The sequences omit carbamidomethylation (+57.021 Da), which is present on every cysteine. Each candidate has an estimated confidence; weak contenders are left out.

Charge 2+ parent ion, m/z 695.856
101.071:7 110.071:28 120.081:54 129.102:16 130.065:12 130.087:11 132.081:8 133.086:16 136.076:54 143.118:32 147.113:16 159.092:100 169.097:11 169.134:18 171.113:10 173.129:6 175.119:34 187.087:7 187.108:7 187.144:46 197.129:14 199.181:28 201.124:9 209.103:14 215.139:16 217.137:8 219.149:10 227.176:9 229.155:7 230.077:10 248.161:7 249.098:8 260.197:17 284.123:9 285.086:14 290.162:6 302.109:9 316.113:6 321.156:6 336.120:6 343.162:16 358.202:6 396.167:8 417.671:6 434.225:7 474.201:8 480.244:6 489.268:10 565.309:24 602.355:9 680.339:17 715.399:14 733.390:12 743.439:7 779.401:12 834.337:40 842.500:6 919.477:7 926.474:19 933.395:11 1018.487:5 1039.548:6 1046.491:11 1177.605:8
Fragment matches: [(147.113, "y1"), (260.197, "y2"), (489.268, "y4"), (602.355, "y5"), (733.390, "y6"), (171.113, "b2"), (129.102, "y1-H2O"), (130.087, "y1-NH3"), (358.202, "y3-NH3"), (143.118, "a2"), (343.162, "int(IND)"), (474.201, "int(MIND)"), (159.092, "imm(W)")]
Candidate peptides:
1) GLWDSVMINDLK (high)
Mods: none; Intensity explained: 27%; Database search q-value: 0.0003; Stretches of unproven order: G1-L2, W3-V6, N9-D10
Another precursor seems to contribute: FRDEGNDVLLFVDNIYR (3+), giving y1 175.119, y4 565.309, y5 680.339, y6 779.401, b7 834.337, y7 926.474, b9 1046.491

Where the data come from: The proteins had been digested by trypsin. Instrument: Q Exactive, HCD.